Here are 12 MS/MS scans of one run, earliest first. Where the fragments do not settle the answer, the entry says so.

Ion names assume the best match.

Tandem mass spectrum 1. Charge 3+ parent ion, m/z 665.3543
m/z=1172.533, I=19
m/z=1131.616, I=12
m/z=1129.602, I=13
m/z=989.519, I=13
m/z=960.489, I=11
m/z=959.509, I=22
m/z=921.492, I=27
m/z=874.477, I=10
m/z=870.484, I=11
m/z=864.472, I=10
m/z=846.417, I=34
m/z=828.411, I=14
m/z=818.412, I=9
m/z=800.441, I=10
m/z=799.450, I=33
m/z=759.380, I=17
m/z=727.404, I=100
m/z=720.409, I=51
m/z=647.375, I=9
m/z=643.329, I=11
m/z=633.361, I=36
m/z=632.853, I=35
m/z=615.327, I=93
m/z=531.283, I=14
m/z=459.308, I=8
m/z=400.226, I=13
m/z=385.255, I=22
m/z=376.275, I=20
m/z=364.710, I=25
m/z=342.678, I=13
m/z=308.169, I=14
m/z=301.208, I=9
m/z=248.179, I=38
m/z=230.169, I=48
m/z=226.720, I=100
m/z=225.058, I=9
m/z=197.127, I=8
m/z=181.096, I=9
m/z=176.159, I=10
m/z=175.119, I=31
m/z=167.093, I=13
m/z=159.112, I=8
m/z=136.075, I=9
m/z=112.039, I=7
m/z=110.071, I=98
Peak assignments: 175.119 [y1 +R], 531.283 [y4 +ENL], 727.404 [y6 +PV], 864.472 [y7 +H], 921.492 [y8 +G], 615.327 [b4], 759.380 [b6 +SG], 846.417 [b7 +S], 959.509 [b8 +L], 1129.602 [b10 +IG], 828.411 [b7-H2O], 818.412 [a7], 197.127 [internal PV], 308.169 [internal IGH], 110.071 [imm H], 230.169 [cleaved tag]
Proposed peptide: [TMT6plex]-EAANSGSLIGHPVENLR at M+1
Posterior probability: 0.90
Theoretical neutral mass: 1992.0591 Da; Neutral mass: 1993.041 Da (M+1 peak)

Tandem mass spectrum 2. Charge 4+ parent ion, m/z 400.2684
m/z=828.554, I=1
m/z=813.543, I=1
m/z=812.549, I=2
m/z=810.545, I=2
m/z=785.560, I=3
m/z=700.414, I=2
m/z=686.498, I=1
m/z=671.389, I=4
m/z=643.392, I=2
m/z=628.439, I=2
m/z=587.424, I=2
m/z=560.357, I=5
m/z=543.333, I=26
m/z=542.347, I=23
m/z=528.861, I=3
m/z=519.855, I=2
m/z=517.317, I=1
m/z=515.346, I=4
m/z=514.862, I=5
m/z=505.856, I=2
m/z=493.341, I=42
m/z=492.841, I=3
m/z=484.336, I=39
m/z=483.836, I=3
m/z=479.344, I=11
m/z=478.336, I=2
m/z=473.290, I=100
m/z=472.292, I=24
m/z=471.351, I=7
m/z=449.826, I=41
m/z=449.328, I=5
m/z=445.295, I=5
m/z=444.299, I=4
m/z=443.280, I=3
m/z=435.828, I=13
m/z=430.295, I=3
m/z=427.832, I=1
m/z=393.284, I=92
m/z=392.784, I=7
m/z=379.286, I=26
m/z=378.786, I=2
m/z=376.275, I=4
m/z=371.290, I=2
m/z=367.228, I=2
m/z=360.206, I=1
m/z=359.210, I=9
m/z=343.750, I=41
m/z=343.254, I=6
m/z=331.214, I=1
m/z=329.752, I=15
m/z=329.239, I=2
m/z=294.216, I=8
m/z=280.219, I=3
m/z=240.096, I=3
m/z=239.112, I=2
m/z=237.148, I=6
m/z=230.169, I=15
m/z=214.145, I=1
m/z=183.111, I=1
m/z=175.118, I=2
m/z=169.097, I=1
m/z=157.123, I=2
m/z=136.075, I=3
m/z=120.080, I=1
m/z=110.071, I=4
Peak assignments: 376.275 [y1 +K[TMT6plex]], 560.357 [y3 +PS], 700.414 [y5 +S[Dehydrated]A], 587.424 [b1 +[TMT6plex]-K[TMT6plex]], 294.216 [b1²⁺], 686.498 [b2 +V], 343.750 [b2²⁺], 785.560 [b3 +V], 393.284 [b3²⁺], 449.826 [b4²⁺ +I], 484.336 [b5²⁺ +S[Dehydrated]], 519.855 [b6²⁺ +A], 445.295 [y2-H2O], 542.347 [y3-H2O], 543.333 [y3-NH3], 169.097 [internal AP], 183.111 [internal IS[Dehydrated]], 230.169 [cleaved tag]
Proposed peptide: [TMT6plex]-K[TMT6plex]VVIS[Dehydrated]APSK[TMT6plex]
Posterior probability: 0.65
Could also be: [TMT6plex]-K[TMT6plex]VVISAPS[Dehydrated]K[TMT6plex] (confidence 0.25)
The peaks do not settle the modification site.
Neutral mass: 1597.044 Da

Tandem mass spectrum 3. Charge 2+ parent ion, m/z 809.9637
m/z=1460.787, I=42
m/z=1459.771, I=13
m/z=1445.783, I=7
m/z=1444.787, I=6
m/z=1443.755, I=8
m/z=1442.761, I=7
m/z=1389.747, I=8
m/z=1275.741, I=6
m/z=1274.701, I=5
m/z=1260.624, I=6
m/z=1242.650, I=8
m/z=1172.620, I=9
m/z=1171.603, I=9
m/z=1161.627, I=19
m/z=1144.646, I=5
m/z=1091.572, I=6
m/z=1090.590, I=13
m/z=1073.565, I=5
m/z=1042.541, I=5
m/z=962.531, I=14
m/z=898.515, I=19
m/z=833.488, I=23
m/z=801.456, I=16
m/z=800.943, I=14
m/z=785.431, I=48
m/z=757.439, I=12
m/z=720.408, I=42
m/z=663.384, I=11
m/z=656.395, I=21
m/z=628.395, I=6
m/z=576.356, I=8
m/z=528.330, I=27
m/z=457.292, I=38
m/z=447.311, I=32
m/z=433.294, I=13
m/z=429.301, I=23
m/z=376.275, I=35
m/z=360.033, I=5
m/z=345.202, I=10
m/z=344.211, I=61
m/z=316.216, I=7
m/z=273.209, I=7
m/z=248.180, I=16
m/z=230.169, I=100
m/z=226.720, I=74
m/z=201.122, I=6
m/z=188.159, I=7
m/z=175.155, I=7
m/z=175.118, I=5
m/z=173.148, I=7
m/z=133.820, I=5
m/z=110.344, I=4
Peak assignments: 376.275 [y1 +K[TMT6plex]], 447.311 [y2 +A], 576.356 [y3 +E], 663.384 [y4 +S], 720.408 [y5 +G], 833.488 [y6 +I], 962.531 [y7 +E], 1090.590 [y8 +Q], 1161.627 [y9 +A], 1274.701 [y10 +I], 344.211 [b1 +[TMT6plex]-N], 457.292 [b2 +I], 528.330 [b3 +A], 656.395 [b4 +Q], 785.431 [b5 +E], 898.515 [b6 +I], 1171.603 [b9 +GSE], 1242.650 [b10 +A], 1073.565 [y8-NH3], 316.216 [a1], 429.301 [a2], 628.395 [a4], 757.439 [a5], 800.943 [p-NH3²⁺], 230.169 [cleaved tag], 801.456 [p-NH3²⁺ iso1], 1172.620 [b9 iso1]
Proposed peptide: [TMT6plex]-NIAQEIGSEAK[TMT6plex] at M+1
Posterior probability: 0.99
Theoretical neutral mass: 1616.9139 Da; Neutral mass: 1617.913 Da (M+1 peak)

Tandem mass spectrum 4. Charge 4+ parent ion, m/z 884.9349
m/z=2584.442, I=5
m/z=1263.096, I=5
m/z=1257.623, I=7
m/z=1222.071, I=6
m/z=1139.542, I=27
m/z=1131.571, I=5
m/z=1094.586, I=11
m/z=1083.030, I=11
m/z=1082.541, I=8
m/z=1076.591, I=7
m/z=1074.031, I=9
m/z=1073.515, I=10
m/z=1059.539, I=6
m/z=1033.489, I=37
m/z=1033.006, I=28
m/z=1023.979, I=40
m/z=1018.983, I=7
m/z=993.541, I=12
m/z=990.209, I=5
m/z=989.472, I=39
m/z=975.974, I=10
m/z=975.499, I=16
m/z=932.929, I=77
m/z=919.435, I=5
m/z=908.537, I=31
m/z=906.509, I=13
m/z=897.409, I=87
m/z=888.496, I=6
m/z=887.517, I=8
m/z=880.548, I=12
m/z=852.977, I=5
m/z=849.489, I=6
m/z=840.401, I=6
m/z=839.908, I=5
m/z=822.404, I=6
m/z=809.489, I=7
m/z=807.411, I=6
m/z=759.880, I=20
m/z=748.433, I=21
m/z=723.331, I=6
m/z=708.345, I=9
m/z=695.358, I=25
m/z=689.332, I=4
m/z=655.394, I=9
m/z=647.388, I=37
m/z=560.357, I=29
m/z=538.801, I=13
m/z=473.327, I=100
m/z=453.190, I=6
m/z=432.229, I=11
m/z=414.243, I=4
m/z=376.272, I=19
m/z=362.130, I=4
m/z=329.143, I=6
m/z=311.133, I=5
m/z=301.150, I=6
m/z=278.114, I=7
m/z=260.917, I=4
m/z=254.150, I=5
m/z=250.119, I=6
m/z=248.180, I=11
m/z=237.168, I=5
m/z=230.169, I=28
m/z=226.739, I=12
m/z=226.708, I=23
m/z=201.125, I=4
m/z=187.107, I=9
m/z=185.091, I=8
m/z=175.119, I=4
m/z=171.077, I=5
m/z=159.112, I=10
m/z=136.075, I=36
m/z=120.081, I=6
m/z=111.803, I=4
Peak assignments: 376.272 [y1 +K[TMT6plex]], 473.327 [y2 +P], 237.168 [y2²⁺], 560.357 [y3 +S], 647.388 [y4 +S], 748.433 [y5 +T], 849.489 [y6 +T], 906.509 [y7 +G], 993.541 [y8 +S], 1094.586 [y9 +T], 1257.623 [y10 +Y], 1073.515 [y18²⁺], 432.229 [b2 +[TMT6plex]-SD], 708.345 [b4 +FE], 807.411 [b5 +V], 1076.591 [b7 +IR], 538.801 [b7²⁺], 695.358 [b10²⁺ +PTD], 759.880 [b11²⁺ +E], 839.908 [b12²⁺ +C[Carbamidomethyl]], 897.409 [b13²⁺ +D], 932.929 [b14²⁺ +A], 989.472 [b15²⁺ +I], 1033.006 [b16²⁺ +S], 1082.541 [b17²⁺ +V], 1139.542 [b18²⁺ +N], 888.496 [y7-H2O], 1023.979 [b16-H2O²⁺], 1074.031 [b17-NH3²⁺], 1263.096 [b20-NH3²⁺], 159.112 [internal SV-CO], 185.091 [internal SP], 187.107 [internal SV], 201.125 [internal IS], 250.119 [internal NY-CO], 278.114 [internal NY], 301.150 [internal SVN], 120.081 [imm F], 136.075 [imm Y], 230.169 [cleaved tag], 840.401 [b12²⁺ iso1], 1083.030 [b17²⁺ iso1]
Proposed peptide: [TMT6plex]-SDFEVIRPTDEC[Carbamidomethyl]DAISVNYTSGTTSSPK[TMT6plex] at M+2
Posterior probability: 0.99
Theoretical neutral mass: 3533.7238 Da; Neutral mass: 3535.710 Da (M+2 peak)

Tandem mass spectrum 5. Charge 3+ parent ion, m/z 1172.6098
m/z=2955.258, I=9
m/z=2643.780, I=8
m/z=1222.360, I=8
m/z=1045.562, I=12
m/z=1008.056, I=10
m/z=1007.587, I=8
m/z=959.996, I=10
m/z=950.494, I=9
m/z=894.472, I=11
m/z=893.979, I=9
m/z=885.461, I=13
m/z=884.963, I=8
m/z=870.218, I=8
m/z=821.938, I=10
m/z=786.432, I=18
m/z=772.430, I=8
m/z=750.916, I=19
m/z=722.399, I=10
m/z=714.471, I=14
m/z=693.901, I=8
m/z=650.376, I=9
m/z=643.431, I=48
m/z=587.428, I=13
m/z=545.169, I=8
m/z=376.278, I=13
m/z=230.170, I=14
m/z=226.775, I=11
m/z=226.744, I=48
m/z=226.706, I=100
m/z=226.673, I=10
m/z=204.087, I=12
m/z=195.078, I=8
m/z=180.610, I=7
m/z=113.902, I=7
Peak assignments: 376.278 [y1 +K[TMT6plex]], 643.431 [y4 +PGL], 714.471 [y5 +A], 1045.562 [y8 +TDD], 587.428 [b1 +[TMT6plex]-K[TMT6plex]], 650.376 [b11²⁺], 693.901 [b12²⁺ +S], 722.399 [b13²⁺ +G], 750.916 [b14²⁺ +G], 786.432 [b15²⁺ +A], 821.938 [b16²⁺ +A], 893.979 [b18²⁺ +GS], 884.963 [b18-H2O²⁺], 885.461 [b18-NH3²⁺], 950.494 [b19-H2O²⁺], 230.170 [cleaved tag], 894.472 [b18²⁺ iso1]
Proposed peptide: [TMT6plex]-K[TMT6plex]PTSGAGGGGASGGAAGSMLQFYTDDAPGLK[TMT6plex] at M+2
Posterior probability: 0.90
Theoretical neutral mass: 3512.8178 Da; Neutral mass: 3514.808 Da (M+2 peak)

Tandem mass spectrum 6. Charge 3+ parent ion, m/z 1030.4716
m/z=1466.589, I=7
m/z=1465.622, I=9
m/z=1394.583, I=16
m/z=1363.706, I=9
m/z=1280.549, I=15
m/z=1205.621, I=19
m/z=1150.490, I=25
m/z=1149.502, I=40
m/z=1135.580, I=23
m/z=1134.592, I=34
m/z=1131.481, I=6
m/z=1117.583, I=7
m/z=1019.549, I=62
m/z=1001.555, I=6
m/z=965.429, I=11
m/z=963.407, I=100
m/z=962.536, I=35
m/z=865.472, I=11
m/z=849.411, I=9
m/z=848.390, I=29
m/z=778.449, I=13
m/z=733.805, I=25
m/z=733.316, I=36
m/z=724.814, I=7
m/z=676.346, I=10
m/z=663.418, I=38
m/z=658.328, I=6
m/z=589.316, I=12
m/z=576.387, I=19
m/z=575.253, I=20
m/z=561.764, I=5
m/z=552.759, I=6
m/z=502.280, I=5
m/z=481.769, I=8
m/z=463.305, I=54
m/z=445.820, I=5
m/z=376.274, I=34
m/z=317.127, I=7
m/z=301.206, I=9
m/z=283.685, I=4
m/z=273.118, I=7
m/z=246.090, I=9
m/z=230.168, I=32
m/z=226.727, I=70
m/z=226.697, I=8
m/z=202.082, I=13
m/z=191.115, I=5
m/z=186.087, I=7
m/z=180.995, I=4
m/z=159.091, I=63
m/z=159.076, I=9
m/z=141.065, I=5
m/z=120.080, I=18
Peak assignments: 376.274 [y1 +K[TMT6plex]], 463.305 [y2 +S], 576.387 [y3 +L], 663.418 [y4 +S], 778.449 [y5 +D], 865.472 [y6 +S], 962.536 [y7 +P], 481.769 [y7²⁺], 1019.549 [y8 +G], 1134.592 [y9 +N[Deamidated]], 1205.621 [y10 +A], 1363.706 [y12 +SA], 301.206 [b1 +[TMT6plex]-A], 502.280 [b4 +SGG], 589.316 [b5 +S], 676.346 [b6 +S], 848.390 [b8 +GD], 963.407 [b9 +D], 1149.502 [b10 +W], 1280.549 [b11 +M], 1394.583 [b12 +N], 1465.622 [b13 +A], 1001.555 [y8-H2O], 658.328 [b6-H2O], 1131.481 [b10-H2O], 141.065 [internal SA-H2O], 159.076 [internal SA], 186.087 [internal NA], 202.082 [internal NS], 246.090 [internal MN], 273.118 [internal NSA], 317.127 [internal MNA], 120.080 [imm F], 159.091 [imm W], 230.168 [cleaved tag], 1135.580 [y9 iso1], 1150.490 [b10 iso1]
Proposed peptide: [TMT6plex]-ASGGSSGDDWMNAFNSAAN[Deamidated]GPSDSLSK[TMT6plex]
Posterior probability: 0.90
Theoretical neutral mass: 3088.4086 Da; Neutral mass: 3088.393 Da

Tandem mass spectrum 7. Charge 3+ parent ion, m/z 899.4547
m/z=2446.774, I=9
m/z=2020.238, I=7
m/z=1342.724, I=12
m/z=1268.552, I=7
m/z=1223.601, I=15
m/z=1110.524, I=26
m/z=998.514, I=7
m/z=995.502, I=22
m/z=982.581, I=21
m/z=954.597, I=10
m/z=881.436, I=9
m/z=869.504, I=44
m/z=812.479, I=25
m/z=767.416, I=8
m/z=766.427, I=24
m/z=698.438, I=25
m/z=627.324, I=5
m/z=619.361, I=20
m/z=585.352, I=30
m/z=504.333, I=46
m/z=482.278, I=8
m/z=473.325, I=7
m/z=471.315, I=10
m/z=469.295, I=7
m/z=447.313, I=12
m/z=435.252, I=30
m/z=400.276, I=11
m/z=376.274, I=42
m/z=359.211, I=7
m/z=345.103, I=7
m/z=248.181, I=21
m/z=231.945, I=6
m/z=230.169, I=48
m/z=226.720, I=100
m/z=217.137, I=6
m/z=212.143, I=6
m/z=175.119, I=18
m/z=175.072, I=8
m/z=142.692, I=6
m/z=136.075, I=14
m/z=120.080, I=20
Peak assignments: 376.274 [y1 +K[TMT6plex]], 447.313 [y2 +A], 504.333 [y3 +G], 619.361 [y4 +D], 766.427 [y5 +F], 995.502 [y8 +GGD], 1110.524 [y9 +D], 1223.601 [y10 +I], 400.276 [b2 +[TMT6plex]-GL], 471.315 [b3 +A], 585.352 [b5 +GG], 698.438 [b6 +L], 812.479 [b7 +N], 869.504 [b8 +G], 982.581 [b9 +L], 1342.724 [b13], 954.597 [a9], 175.072 [internal SS], 345.103 [internal DGGD], 120.080 [imm F], 230.169 [cleaved tag]
Proposed peptide: [TMT6plex]-GLAGGLNGLN[Deamidated]SSAMIDGGDFDGAK[TMT6plex]
Posterior probability: 0.90
Theoretical neutral mass: 2695.3529 Da; Neutral mass: 2695.342 Da

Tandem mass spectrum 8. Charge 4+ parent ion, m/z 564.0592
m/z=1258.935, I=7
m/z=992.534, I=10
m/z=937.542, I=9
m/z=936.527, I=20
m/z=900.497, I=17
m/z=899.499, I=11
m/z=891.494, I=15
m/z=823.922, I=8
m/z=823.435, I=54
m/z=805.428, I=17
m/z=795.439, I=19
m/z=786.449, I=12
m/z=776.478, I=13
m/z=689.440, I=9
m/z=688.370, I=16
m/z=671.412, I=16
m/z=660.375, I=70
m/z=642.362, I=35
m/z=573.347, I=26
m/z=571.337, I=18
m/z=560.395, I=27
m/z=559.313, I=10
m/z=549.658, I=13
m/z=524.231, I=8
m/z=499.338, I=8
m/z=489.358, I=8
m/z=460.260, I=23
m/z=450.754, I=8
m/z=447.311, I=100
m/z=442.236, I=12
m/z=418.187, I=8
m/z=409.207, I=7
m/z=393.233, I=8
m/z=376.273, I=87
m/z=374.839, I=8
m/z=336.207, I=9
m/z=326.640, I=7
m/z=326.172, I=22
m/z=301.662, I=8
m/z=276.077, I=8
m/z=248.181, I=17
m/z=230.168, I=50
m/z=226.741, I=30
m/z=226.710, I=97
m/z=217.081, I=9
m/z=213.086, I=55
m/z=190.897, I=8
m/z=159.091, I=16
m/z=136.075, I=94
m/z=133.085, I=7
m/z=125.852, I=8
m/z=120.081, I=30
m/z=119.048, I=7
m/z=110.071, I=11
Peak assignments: 376.273 [y1 +K[TMT6plex]], 447.311 [y2 +A], 560.395 [y3 +L], 689.440 [y4 +E], 776.478 [y5 +S], 891.494 [y6 +D], 992.534 [y7 +T], 460.260 [b2 +[TMT6plex]-ET], 573.347 [b3 +L], 660.375 [b4 +S], 823.435 [b5 +Y], 936.527 [b6 +L], 642.362 [b4-H2O], 805.428 [b5-H2O], 795.439 [a5], 213.086 [internal PD], 217.081 [internal TD], 326.172 [internal LPD], 136.075 [imm Y], 230.168 [cleaved tag], 937.542 [b6 iso1]
Proposed peptide: [TMT6plex]-ETLSYLPDLTDSELAK[TMT6plex]
Posterior probability: 0.99
Theoretical neutral mass: 2252.2193 Da; Neutral mass: 2252.208 Da

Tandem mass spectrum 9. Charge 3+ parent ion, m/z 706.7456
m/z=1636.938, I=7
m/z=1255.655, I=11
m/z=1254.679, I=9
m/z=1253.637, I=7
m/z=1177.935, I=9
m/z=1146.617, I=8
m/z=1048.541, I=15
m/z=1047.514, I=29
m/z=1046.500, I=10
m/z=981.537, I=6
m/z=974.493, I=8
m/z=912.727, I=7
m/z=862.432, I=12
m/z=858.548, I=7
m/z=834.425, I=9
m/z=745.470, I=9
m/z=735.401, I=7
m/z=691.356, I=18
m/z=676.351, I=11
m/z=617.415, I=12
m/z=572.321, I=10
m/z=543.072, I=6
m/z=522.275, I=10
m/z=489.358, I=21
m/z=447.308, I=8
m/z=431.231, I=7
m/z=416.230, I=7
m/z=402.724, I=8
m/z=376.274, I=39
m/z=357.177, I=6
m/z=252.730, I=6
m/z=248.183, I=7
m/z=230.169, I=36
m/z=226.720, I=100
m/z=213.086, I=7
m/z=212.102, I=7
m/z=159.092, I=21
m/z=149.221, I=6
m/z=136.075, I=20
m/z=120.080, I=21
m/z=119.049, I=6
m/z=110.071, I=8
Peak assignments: 376.274 [y1 +K[TMT6plex]], 489.358 [y2 +L], 617.415 [y3 +Q], 745.470 [y4 +Q], 858.548 [y5 +L], 691.356 [b5], 1047.514 [b9], 357.177 [internal LGAD], 120.080 [imm F], 230.169 [cleaved tag]
Proposed peptide: [TMT6plex]-AEGGFLGADVILQQLK[TMT6plex] at M+1
Posterior probability: 0.99
Theoretical neutral mass: 2116.2298 Da; Neutral mass: 2117.215 Da (M+1 peak)

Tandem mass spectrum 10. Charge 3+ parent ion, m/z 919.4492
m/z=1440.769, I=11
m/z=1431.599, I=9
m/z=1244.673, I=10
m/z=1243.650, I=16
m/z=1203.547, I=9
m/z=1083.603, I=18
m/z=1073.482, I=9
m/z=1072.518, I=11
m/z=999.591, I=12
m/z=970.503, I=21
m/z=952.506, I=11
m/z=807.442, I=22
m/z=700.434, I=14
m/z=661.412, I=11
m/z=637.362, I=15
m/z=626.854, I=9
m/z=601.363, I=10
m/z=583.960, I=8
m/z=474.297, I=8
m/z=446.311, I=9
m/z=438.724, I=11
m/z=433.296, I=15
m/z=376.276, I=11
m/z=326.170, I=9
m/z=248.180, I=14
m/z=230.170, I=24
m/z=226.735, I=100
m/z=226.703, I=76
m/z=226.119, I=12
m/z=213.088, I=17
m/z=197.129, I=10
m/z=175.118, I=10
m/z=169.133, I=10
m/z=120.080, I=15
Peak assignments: 175.118 [y1 +R], 601.363 [y5], 700.434 [y6 +V], 999.591 [y9 +EAV], 1243.650 [y11 +ED], 474.297 [b2 +[TMT6plex]-MI], 637.362 [b3 +Y], 1072.518 [b7], 1203.547 [b8 +M], 807.442 [b5-H2O], 446.311 [a2], 326.170 [internal PVE], 230.170 [cleaved tag], 1244.673 [y11 iso1]
Proposed peptide: [TMT6plex]-MIYSTC[Carbamidomethyl]SMNPVEDEAVVAEILR
Posterior probability: 0.90
Theoretical neutral mass: 2755.3434 Da; Neutral mass: 2755.326 Da

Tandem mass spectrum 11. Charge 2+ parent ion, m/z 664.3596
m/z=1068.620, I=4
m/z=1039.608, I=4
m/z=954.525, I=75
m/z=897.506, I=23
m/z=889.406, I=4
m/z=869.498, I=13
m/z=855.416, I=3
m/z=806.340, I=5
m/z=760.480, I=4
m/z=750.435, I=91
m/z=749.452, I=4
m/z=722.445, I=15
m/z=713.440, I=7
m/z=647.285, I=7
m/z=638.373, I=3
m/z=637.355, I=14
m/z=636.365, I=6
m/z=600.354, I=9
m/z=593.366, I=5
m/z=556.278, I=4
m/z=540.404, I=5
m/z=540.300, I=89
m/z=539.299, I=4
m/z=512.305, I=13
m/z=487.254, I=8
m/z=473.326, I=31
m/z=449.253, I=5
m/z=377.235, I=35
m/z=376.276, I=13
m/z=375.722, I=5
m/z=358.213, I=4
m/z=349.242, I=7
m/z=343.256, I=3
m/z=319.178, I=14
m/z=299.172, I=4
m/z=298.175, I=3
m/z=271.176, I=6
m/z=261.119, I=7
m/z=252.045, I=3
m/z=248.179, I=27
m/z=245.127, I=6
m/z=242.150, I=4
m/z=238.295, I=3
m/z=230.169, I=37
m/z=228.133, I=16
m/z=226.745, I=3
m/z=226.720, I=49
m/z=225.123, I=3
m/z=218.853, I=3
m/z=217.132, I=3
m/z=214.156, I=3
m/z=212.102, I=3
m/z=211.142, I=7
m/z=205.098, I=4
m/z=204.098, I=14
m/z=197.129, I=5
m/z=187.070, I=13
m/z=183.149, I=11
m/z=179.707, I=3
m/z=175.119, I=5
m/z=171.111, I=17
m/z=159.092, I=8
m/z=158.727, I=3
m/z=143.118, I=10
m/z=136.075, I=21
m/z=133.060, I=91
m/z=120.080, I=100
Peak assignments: 133.060 [y1 +N], 204.098 [y2 +A], 261.119 [y3 +G], 377.235 [b1 +[TMT6plex]-F], 540.300 [b2 +Y], 637.355 [b3 +P], 750.435 [b4 +L], 897.506 [b5 +F], 954.525 [b6 +G], 187.070 [y2-NH3], 349.242 [a1], 512.305 [a2], 722.445 [a4], 869.498 [a5], 143.118 [internal GL-CO], 171.111 [internal GL], 183.149 [internal PL-CO], 205.098 [internal FG], 211.142 [internal PL], 228.133 [internal GLG], 242.150 [internal LGA], 299.172 [internal GLGA], 358.213 [internal PLF], 120.080 [imm F], 136.075 [imm Y], 230.169 [cleaved tag]
Proposed peptide: [TMT6plex]-FYPLFGLGAN
Posterior probability: 0.90
Theoretical neutral mass: 1326.7175 Da; Neutral mass: 1326.705 Da

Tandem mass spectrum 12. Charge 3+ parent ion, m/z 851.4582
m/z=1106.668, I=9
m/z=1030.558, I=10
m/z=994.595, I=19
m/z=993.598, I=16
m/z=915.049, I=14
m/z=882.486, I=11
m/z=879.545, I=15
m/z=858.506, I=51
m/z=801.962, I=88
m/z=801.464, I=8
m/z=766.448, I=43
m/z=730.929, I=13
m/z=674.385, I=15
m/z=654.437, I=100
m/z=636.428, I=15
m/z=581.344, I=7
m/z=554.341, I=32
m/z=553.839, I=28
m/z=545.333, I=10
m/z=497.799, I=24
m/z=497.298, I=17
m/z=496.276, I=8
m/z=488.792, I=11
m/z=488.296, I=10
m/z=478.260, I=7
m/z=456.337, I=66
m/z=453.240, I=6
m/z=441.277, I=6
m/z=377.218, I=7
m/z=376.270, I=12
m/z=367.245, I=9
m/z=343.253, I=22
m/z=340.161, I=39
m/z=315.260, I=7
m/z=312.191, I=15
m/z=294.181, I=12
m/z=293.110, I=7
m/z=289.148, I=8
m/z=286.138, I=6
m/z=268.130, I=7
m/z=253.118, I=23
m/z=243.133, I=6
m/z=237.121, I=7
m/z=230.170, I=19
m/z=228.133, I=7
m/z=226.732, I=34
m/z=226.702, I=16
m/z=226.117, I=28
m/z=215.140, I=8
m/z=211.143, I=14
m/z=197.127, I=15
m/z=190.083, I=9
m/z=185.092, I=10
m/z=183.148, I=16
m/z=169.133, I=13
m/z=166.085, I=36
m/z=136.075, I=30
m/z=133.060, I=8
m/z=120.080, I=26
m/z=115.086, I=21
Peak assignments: 166.085 [y1 +F], 253.118 [y2 +S], 343.253 [b1 +[TMT6plex]-L], 456.337 [b2 +I], 654.437 [b4 +PT], 879.545 [b6 +PQ], 993.598 [b7 +N], 1106.668 [b8 +L], 636.428 [b4-H2O], 315.260 [a1], 268.130 [internal STP-H2O], 286.138 [internal STP], 294.181 [internal IPT-H2O], 312.191 [internal IPT], 340.161 [internal PQN], 453.240 [internal PQNL], 120.080 [imm F], 136.075 [imm Y], 230.170 [cleaved tag], 994.595 [b7 iso1]
Proposed peptide: [TMT6plex]-LIPTPQNLVTSTPLTTTYESF
Posterior probability: 0.90
Theoretical neutral mass: 2551.3624 Da; Neutral mass: 2551.353 Da

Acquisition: Origin (species): Arabidopsis thaliana. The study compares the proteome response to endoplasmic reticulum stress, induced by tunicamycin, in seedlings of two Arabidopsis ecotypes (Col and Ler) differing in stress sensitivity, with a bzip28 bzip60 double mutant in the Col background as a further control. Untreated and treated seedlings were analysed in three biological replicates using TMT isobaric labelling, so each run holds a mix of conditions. Recorded for this sample: material: whole seedlings. Proteins were digested with trypsin. Data were collected with HCD fragmentation on Q Exactive.